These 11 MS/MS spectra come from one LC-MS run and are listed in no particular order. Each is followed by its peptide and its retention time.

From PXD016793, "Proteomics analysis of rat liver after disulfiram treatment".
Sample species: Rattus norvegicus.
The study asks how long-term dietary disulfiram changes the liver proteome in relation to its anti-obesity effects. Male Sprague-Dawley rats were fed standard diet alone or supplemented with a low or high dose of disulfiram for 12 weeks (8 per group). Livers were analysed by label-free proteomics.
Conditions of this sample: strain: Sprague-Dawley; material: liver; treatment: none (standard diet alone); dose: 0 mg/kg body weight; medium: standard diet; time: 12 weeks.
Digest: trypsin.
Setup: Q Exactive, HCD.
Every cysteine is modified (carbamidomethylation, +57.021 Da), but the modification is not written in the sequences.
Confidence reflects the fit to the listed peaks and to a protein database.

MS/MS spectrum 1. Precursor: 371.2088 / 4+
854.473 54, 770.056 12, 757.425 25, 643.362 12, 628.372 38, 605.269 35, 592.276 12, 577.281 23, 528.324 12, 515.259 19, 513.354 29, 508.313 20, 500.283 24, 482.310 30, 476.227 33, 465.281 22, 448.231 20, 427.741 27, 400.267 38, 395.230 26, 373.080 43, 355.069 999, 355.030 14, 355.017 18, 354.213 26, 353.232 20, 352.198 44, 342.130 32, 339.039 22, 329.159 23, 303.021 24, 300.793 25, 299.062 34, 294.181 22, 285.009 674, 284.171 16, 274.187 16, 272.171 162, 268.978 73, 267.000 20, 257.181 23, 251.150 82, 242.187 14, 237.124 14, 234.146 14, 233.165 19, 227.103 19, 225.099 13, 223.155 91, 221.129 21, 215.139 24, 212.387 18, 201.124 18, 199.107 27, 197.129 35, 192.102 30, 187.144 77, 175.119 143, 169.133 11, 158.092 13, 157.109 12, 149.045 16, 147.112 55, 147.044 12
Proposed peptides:
#1 YTIHIPEDLKPR, 99%
Fragment ions: 157.109 (y1-H2O); 158.092 (y1-NH3); 175.119 (y1); 237.124 (a2); 257.181 (y4 2+); 272.171 (y2); 400.267 (y3); 427.741 (y7 2+); 476.227 (b8-H2O 2+); 513.354 (y4); 515.259 (b4); 628.372 (y5); 757.425 (y6); 854.473 (y7)
RT: 85.6 min

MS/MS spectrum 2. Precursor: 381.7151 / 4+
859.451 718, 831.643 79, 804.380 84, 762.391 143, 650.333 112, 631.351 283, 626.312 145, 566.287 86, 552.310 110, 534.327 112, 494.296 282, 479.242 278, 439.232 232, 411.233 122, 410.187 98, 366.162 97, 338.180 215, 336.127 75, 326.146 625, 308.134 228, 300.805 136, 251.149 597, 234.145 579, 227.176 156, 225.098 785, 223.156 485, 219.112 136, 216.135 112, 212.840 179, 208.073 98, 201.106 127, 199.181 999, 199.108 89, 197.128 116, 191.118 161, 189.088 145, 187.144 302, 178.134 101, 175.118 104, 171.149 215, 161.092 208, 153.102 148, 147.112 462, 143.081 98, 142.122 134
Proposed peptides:
#1 LITSHLPMHLFSK, 99%
Fragment ions: 147.112 (y1); 199.181 (a2); 216.135 (y2-H2O); 227.176 (b2); 234.145 (y2); 308.134 (int. TSH-H2O); 326.146 (int. TSH); 338.180 (int. SHL); 439.232 (int. ITSH); 479.242 (int. HLPM); 494.296 (y4); 552.310 (b5); 626.312 (int. PMHLF); 631.351 (y5); 762.391 (y6); 859.451 (y7)
RT: 98.8 min

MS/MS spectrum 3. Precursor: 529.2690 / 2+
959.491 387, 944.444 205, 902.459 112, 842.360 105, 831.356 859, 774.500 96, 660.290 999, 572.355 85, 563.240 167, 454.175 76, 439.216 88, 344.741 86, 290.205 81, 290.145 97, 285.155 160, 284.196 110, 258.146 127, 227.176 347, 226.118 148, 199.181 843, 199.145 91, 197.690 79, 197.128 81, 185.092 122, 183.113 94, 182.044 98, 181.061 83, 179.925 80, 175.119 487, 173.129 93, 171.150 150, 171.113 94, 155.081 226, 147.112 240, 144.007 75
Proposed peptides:
#1 LLGNPGSEDR, 99%
Fragment ions: 155.081 (int. PG); 171.113 (int. LG); 175.119 (y1); 199.181 (a2); 227.176 (b2); 284.196 (b3); 285.155 (int. LGN); 290.145 (y2); 563.240 (y5); 660.290 (y6); 831.356 (y8); 944.444 (y9)
RT: 42.5 min

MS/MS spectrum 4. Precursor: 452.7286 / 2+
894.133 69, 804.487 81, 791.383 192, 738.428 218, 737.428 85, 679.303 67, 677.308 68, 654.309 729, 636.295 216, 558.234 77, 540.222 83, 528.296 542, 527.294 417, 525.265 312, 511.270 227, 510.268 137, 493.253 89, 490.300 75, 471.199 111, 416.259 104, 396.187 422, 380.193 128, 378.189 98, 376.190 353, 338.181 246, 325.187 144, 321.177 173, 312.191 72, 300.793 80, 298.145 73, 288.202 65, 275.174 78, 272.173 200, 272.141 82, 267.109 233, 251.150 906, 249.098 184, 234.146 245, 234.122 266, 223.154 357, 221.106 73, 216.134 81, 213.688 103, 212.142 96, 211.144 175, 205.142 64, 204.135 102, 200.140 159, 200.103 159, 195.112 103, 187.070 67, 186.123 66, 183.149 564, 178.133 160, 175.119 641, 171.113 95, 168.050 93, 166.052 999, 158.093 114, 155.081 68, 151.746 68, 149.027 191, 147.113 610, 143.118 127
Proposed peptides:
#1 LHEGFSSK, 99%
Fragment ions: 147.113 (y1); 216.134 (y2-H2O); 223.154 (a2); 234.146 (y2); 251.150 (b2); 321.177 (y3); 380.193 (b3); 396.187 (y7 2+); 471.199 (int. HEGF); 525.265 (y5); 636.295 (y6-H2O); 654.309 (y6)
RT: 28.2 min

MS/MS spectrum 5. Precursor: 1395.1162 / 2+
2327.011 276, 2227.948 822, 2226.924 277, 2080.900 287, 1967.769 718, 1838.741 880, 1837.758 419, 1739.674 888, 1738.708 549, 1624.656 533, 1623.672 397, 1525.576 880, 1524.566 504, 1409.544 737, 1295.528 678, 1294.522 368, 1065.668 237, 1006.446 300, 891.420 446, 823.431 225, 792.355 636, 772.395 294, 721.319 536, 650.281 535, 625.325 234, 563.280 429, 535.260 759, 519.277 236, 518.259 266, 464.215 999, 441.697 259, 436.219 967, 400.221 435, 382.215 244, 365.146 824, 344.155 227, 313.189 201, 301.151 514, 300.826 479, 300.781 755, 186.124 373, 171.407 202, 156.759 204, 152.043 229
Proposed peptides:
#1 YSNVVFLEVDVDDCQDVAADCEVK, 99%
Fragment ions: 301.151 (int. SNV); 313.189 (int. NVV); 365.146 (b3); 400.221 (int. SNVV); 436.219 (a4); 464.215 (b4); 535.260 (y4); 563.280 (b5); 650.281 (y5); 721.319 (y6); 792.355 (y7); 823.431 (b7); 891.420 (y8); 1006.446 (y9); 1294.522 (y11); 1409.544 (y12); 1524.566 (y13); 1525.576 (y13 M+1); 1623.672 (y14); 1738.708 (y15); 1837.758 (y16); 2226.924 (y19)
RT: 126.7 min

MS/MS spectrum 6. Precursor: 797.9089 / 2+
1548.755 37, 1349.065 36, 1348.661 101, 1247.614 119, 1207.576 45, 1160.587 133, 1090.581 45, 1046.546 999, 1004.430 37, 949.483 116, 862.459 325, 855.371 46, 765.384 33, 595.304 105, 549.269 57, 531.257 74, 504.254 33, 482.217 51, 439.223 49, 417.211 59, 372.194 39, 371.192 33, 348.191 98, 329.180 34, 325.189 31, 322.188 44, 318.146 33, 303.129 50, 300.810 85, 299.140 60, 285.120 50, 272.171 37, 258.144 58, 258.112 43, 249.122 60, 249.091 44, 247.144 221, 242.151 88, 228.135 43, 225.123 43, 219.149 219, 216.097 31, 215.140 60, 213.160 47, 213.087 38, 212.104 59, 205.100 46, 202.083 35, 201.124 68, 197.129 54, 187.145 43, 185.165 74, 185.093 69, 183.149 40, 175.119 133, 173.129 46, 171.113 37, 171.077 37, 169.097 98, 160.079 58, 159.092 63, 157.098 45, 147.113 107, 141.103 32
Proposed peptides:
#1 VFTSNPSPAVLCFR, 99%
Fragment ions: 141.103 (int. PA-CO); 157.098 (int. PS-CO); 169.097 (int. PA); 171.113 (int. AV); 175.119 (y1); 185.093 (int. PS); 185.165 (int. VL-CO); 202.083 (int. SN); 212.104 (int. NP); 213.160 (int. VL); 219.149 (a2); 247.144 (b2); 249.122 (int. FT); 285.120 (int. TSN-H2O); 303.129 (int. TSN); 322.188 (y2); 348.191 (b3); 417.211 (b4-H2O); 482.217 (y3); 531.257 (b5-H2O); 549.269 (b5); 595.304 (y4); 862.459 (y7); 949.483 (y8); 1046.546 (y9); 1160.587 (y10); 1247.614 (y11); 1348.661 (y12)
RT: 110.1 min

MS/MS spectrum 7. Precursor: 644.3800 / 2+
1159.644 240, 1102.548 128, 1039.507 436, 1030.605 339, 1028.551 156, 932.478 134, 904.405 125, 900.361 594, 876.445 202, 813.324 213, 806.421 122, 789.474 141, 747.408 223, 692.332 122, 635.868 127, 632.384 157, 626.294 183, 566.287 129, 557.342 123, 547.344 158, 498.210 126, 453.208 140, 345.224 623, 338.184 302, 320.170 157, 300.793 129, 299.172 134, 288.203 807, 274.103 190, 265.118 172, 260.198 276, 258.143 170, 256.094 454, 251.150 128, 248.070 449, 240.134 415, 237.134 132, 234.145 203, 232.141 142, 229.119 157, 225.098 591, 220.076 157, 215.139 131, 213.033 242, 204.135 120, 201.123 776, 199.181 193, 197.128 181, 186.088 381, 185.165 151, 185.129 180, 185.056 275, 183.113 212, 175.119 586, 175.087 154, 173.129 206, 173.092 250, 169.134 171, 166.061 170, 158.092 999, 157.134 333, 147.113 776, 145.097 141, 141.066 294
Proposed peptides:
#1 KELQELSLSIK, 99%
Fragment ions: 147.113 (y1); 240.134 (b2-H2O); 258.143 (b2); 260.198 (y2); 547.344 (y5); 635.868 (p-NH3 2+); 789.474 (y7); 1028.551 (b9); 1030.605 (y9); 1159.644 (y10)
RT: 82.7 min

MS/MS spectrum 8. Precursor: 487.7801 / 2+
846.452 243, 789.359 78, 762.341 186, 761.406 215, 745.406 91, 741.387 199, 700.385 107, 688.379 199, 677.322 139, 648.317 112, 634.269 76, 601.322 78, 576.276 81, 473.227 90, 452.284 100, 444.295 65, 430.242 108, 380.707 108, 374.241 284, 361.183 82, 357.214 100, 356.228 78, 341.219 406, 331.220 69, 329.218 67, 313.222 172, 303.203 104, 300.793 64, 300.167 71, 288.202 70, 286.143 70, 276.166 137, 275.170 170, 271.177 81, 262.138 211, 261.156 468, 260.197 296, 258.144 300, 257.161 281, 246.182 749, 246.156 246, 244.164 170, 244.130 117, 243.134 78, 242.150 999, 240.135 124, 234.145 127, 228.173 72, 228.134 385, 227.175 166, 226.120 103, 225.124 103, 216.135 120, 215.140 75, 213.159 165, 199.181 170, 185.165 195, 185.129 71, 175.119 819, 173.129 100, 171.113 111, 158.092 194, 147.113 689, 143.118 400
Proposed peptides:
#1 KTEEIVQK, 99%
Fragment ions: 147.113 (y1); 244.164 (y4 2+); 257.161 (y2-H2O); 258.144 (y2-NH3); 275.170 (y2); 356.228 (y3-H2O); 357.214 (y3-NH3); 374.241 (y3); 601.322 (b5); 700.385 (b6); 745.406 (y6); 846.452 (y7)
RT: 25.2 min

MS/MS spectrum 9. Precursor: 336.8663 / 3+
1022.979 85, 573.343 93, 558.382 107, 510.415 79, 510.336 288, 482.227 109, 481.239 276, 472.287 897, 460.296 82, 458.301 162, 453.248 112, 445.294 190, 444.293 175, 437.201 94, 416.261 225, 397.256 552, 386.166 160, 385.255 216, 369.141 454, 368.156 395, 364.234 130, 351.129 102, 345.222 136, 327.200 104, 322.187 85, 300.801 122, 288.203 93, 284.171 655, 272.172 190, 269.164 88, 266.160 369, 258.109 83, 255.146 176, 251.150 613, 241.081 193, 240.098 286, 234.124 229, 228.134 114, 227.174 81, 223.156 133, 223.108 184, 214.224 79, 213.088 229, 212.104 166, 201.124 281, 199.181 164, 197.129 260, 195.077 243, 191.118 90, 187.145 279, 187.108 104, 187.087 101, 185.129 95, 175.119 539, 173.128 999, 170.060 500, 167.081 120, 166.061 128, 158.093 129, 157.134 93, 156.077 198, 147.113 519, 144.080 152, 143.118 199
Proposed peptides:
#1 QEQLLLHK, 99%
Fragment ions: 147.113 (y1); 240.098 (b2-H2O); 241.081 (b2-NH3); 258.109 (b2); 266.160 (y2-H2O); 284.171 (y2); 364.234 (int. LLH); 368.156 (b3-H2O); 369.141 (b3-NH3); 386.166 (b3); 397.256 (y3); 481.239 (b4-H2O); 482.227 (b4-NH3); 510.336 (y4)
RT: 48.8 min

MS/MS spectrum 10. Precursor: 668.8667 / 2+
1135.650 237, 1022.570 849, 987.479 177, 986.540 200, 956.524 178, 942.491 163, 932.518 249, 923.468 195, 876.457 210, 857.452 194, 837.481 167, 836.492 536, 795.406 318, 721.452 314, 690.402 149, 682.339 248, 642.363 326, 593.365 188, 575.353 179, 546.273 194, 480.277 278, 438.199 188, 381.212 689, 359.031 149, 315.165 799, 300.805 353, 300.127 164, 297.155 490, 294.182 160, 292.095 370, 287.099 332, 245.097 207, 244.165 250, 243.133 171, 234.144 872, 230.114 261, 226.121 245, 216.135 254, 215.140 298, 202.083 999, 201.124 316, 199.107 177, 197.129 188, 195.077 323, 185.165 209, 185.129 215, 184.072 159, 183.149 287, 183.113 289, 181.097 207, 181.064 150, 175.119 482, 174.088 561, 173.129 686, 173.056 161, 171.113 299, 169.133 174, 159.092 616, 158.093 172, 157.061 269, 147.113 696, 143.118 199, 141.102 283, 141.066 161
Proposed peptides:
#1 NSLWDKLVFSK, 99%
Fragment ions: 147.113 (y1); 159.092 (imm W); 173.129 (int. SL-CO); 174.088 (a2); 183.113 (int. SL-H2O); 184.072 (b2-H2O); 201.124 (int. SL); 202.083 (b2); 216.135 (y2-H2O); 234.144 (y2); 297.155 (b3-H2O); 315.165 (b3); 381.212 (y3); 480.277 (y4); 575.353 (y5-H2O); 593.365 (y5); 721.452 (y6); 836.492 (y7); 857.452 (b7); 956.524 (b8); 1022.570 (y8); 1135.650 (y9)
RT: 112.3 min

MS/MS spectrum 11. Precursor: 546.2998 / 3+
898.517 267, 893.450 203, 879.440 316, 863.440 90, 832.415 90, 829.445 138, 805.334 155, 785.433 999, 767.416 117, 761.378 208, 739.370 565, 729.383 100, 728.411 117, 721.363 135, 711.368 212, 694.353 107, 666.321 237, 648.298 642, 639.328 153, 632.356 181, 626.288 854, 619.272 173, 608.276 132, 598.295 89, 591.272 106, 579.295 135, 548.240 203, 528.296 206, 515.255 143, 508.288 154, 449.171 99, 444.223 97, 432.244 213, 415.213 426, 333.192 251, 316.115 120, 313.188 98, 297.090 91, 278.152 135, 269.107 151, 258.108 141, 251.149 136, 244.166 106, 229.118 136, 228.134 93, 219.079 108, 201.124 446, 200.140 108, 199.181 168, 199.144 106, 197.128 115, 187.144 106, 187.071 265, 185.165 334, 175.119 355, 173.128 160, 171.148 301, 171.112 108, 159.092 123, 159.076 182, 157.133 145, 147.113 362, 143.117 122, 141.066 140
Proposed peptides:
#1 TTHTGQILGSLIHMK, 99%
Fragment ions: 147.113 (y1); 278.152 (y2); 415.213 (y3); 528.296 (y4); 598.295 (a6); 608.276 (b6-H2O); 626.288 (b6); 721.363 (b7-H2O); 728.411 (y6); 739.370 (b7); 767.416 (y7-H2O); 785.433 (y7); 898.517 (y8)
RT: 94.5 min